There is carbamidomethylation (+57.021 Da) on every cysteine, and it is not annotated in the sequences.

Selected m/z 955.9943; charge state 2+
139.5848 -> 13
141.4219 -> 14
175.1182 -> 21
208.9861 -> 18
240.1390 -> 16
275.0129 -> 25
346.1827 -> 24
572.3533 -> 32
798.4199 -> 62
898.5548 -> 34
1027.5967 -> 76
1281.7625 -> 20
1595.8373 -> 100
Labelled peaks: [(1595.8373, "y15"), (1027.5967, "y9"), (798.4199, "y15++"), (898.5548, "y8"), (572.3533, "y5"), (346.1827, "y3"), (175.1182, "y1")]
Putative peptide: TDVPGGEEVEQVVLIGNR
Match confidence: high
Chemical formula: C81H135N23O30 | Mass error: -0.2 ppm | Matched intensity: 77% | Cleavages seen: 6 of 17 | Observed mass: 1909.974 Da

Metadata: Species in the dataset: Spodoptera frugiperda and Trichoplusia ni. Conditions of this sample: strain: High Five; material: cells; extract: tryptic peptides, high pH reversed-phase prefractionated; method: MaxQuant Andromeda peak list, HCD FTMS. Cleaved with trypsin. Where isotope peaks gave a fragment's charge, it was converted to its singly charged m/z.